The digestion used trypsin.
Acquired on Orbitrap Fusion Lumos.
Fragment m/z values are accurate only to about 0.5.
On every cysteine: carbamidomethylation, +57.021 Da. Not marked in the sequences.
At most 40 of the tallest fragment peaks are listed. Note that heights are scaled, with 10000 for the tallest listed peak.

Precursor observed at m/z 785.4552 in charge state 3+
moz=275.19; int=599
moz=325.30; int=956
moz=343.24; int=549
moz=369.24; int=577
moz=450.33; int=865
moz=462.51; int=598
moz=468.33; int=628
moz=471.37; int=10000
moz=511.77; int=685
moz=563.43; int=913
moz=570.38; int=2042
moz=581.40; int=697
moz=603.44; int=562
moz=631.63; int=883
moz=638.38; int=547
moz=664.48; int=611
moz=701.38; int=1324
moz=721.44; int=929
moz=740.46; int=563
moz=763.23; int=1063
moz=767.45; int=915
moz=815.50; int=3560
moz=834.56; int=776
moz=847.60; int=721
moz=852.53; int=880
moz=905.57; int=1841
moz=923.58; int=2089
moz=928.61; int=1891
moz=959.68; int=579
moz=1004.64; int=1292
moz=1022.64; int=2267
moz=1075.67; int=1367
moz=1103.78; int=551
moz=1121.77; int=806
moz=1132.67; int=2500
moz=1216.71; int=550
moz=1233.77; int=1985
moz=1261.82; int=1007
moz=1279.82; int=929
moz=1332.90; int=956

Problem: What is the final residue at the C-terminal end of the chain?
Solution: Lysine [K].

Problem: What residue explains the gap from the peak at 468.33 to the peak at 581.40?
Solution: Gap 113.07: leucine or isoleucine (L/I), residue mass 113.08.

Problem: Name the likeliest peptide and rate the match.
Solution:
1) GPLTVLGTLAVVTGFINMVPVQK | confident

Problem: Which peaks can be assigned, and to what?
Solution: {"y2": 275.19, "b4": 369.24, "b5-H2O": 450.33, "b10²⁺": 462.51, "b5": 468.33, "y4": 471.37, "b11²⁺": 511.77, "b6-H2O": 563.43, "y5": 570.38, "b6": 581.40, "b14-H2O²⁺": 631.63, "b7": 638.38, "y6": 701.38, "b8-H2O": 721.44, "y7": 815.50, "b9-H2O": 834.56, "b9": 852.53, "b10-H2O": 905.57, "b10": 923.58, "y8": 928.61, "b11-H2O": 1004.64, "b11": 1022.64, "y9": 1075.67, "b12-H2O": 1103.78, "b12": 1121.77, "y10": 1132.67, "y11-NH3": 1216.71, "y11": 1233.77, "b14-H2O": 1261.82, "b14": 1279.82, "y12": 1332.90}

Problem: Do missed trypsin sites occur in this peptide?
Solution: None were missed.